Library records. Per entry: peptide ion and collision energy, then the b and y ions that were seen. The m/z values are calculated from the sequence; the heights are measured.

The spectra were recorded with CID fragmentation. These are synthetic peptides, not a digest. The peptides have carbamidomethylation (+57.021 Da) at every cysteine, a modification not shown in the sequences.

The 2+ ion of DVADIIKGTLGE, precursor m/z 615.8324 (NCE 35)
[205.082,14.0] = y2
[215.103,11.0] = b2
[286.140,7.0] = b3
[318.166,16.0] = y3
[401.167,21.0] = b4
[415.753,4.0] = y8^2+
[419.214,2.0] = y4
[457.253,5.0] = b9^2+
[473.266,2.0] = y9^2+
[476.235,61.0] = y5
[508.785,17.0] = y10^2+
[514.251,68.0] = b5
[542.306,28.0] = b11^2+
[558.319,6.0] = y11^2+
[604.330,31.0] = y6
[627.335,48.0] = b6
[717.414,100.0] = y7
[755.430,39.0] = b7
[812.451,3.0] = b8
[830.498,24.0] = y8
[913.499,25.0] = b9
[945.525,22.0] = y9
[1016.562,30.0] = y10
[1026.583,42.0] = b10
[1083.604,14.0] = b11

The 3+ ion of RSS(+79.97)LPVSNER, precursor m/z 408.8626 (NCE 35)
[175.119,4.0] = y1
[244.140,3.0] = b2
[253.122,15.0] = y4^2+
[262.615,4.0] = b4^2+
[302.656,1.0] = y5^2+
[304.162,4.0] = y2
[311.141,39.0] = b5^2+
[351.182,100.0] = y6^2+
[360.676,23.0] = b6^2+
[418.204,9.0] = y3
[461.213,1.0] = b8^2+
[491.224,2.0] = y8^2+
[505.237,65.0] = y4
[524.223,63.0] = b4
[534.740,2.0] = y9^2+
[604.305,8.0] = y5
[621.276,3.0] = b5
[701.358,3.0] = y6
[720.344,6.0] = b6

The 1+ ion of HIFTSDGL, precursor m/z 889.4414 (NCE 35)
[251.150,4.0] = b2
[304.150,2.0] = y3
[391.182,8.0] = y4
[398.219,16.0] = b3
[492.230,3.0] = y5
[499.266,13.0] = b4
[586.298,12.0] = b5
[639.298,65.0] = y6
[701.325,100.0] = b6
[752.383,9.0] = y7
[758.347,74.0] = b7

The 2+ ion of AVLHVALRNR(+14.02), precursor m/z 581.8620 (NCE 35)
[171.113,3.0] = b2
[189.135,12.0] = y1
[284.197,2.0] = b3
[296.184,1.0] = b6^2+
[303.178,3.0] = y2
[352.726,1.0] = b7^2+
[371.738,5.0] = y6^2+
[421.256,17.0] = b4
[430.777,3.0] = b8^2+
[440.267,16.0] = y7^2+
[459.279,6.0] = y3
[487.798,9.0] = b9^2+
[496.809,27.0] = y8^2+
[520.324,21.0] = b5
[546.343,4.0] = y9^2+
[572.363,100.0] = y4
[591.361,4.0] = b6
[643.400,11.0] = y5
[704.445,4.0] = b7
[742.468,8.0] = y6
[860.547,6.0] = b8
[879.527,2.0] = y7
[974.589,15.0] = b9
[992.611,13.0] = y8

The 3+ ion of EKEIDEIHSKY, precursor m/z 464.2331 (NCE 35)
[182.081,17.1] = y1
[258.145,2.4] = b2
[267.637,41.5] = y4^2+
[310.176,3.7] = y2
[324.179,100.0] = y5^2+
[387.187,2.4] = b3
[388.701,57.3] = y6^2+
[397.208,30.5] = y3
[429.216,3.7] = b7^2+
[446.214,34.2] = y7^2+
[497.746,2.4] = b8^2+
[502.756,43.9] = y8^2+
[534.267,42.7] = y4
[567.277,82.9] = y9^2+
[605.309,98.8] = b10^2+
[615.298,9.8] = b5
[631.325,1.2] = y10^2+
[647.351,6.1] = y5
[744.341,4.9] = b6
[776.394,2.4] = y6
[891.421,4.9] = y7

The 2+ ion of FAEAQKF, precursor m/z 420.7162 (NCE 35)
[166.086,19.0] = y1
[219.113,55.0] = b2
[294.181,12.0] = y2
[311.663,2.0] = y5^2+
[338.177,4.0] = b6^2+
[347.182,4.0] = y6^2+
[348.155,16.0] = b3
[493.277,28.0] = y4
[547.251,17.0] = b5
[622.320,100.0] = y5
[675.346,25.0] = b6
[693.357,14.0] = y6

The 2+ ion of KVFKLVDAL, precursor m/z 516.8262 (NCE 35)
[228.171,8.3] = b2
[318.166,16.7] = y3
[358.247,8.3] = b6^2+
[375.239,16.7] = b3
[403.245,33.3] = y7^2+
[415.760,33.3] = b7^2+
[417.234,16.7] = y4
[451.279,91.7] = b8^2+
[503.334,100.0] = b4
[616.418,25.0] = b5
[658.413,25.0] = y6
[715.487,33.3] = b6
[805.482,83.3] = y7
[830.513,16.7] = b7
[901.551,16.7] = b8
[904.550,75.0] = y8

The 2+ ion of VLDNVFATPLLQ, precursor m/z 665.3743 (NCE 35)
[260.160,12.0] = y2
[373.245,1.0] = y3
[442.230,2.0] = b4
[470.297,91.0] = y4
[541.298,47.0] = b5
[571.345,100.0] = y5
[642.382,37.0] = y6
[688.366,18.0] = b6
[759.404,58.0] = b7
[789.451,70.0] = y7
[860.451,59.0] = b8
[888.519,2.0] = y8
[957.504,1.0] = b9
[1002.562,1.0] = y9
[1070.588,29.0] = b10
[1183.672,44.0] = b11

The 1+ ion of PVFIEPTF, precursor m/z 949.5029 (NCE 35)
[344.197,10.0] = b3
[364.187,12.0] = y3
[457.281,15.0] = b4
[493.229,8.0] = y4
[586.324,100.0] = b5
[606.313,4.0] = y5
[683.376,9.0] = b6
[753.382,8.0] = y6
[784.424,31.0] = b7

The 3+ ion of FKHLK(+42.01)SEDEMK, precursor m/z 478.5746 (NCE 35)
[147.113,8.0] = y1
[204.102,4.0] = y3^2+
[261.615,2.0] = y4^2+
[276.171,10.0] = b2
[278.153,42.0] = y2
[326.136,2.0] = y5^2+
[348.713,30.0] = b5^2+
[369.652,3.0] = y6^2+
[392.229,3.0] = b6^2+
[407.196,17.0] = y3
[413.230,8.0] = b3
[454.705,22.0] = y7^2+
[456.751,15.0] = b7^2+
[511.247,14.0] = y8^2+
[514.264,23.0] = b8^2+
[522.223,8.0] = y4
[526.314,9.0] = b4
[578.785,100.0] = b9^2+
[579.777,24.0] = y9^2+
[643.824,29.0] = y10^2+
[644.306,7.0] = b10^2+
[651.265,6.0] = y5
[696.419,7.0] = b5
[738.297,33.0] = y6
[908.403,5.0] = y7
[1156.563,1.0] = b9

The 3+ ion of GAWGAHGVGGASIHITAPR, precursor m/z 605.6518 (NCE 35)
[175.119,2.0] = y1
[222.632,2.0] = y4^2+
[272.172,7.0] = y2
[315.145,2.0] = b3
[343.209,11.0] = y3
[347.703,50.0] = y6^2+
[368.680,1.0] = b8^2+
[372.167,10.0] = b4
[397.191,2.0] = b9^2+
[404.245,7.0] = y7^2+
[425.701,3.0] = b10^2+
[443.204,11.0] = b5
[444.257,100.0] = y4
[447.761,10.0] = y8^2+
[461.220,2.0] = b11^2+
[483.280,5.0] = y9^2+
[504.736,6.0] = b12^2+
[511.791,5.0] = y10^2+
[540.301,33.0] = y11^2+
[557.341,89.0] = y5
[561.278,6.0] = b13^2+
[580.263,30.0] = b6
[589.836,17.0] = y12^2+
[618.346,35.0] = y13^2+
[629.807,87.0] = b14^2+
[637.284,8.0] = b7
[686.876,82.0] = y14^2+
[694.399,55.0] = y6
[722.394,30.0] = y15^2+
[736.353,19.0] = b8
[750.905,28.0] = y16^2+
[772.392,15.0] = b17^2+
[793.374,10.0] = b9
[807.484,10.0] = y7
[820.918,3.0] = b18^2+
[843.945,9.0] = y17^2+
[850.395,4.0] = b10
[894.516,5.0] = y8
[921.433,7.0] = b11
[965.553,3.0] = y9
[1008.465,8.0] = b12
[1022.574,1.0] = y10
[1079.596,5.0] = y11
[1121.549,22.0] = b13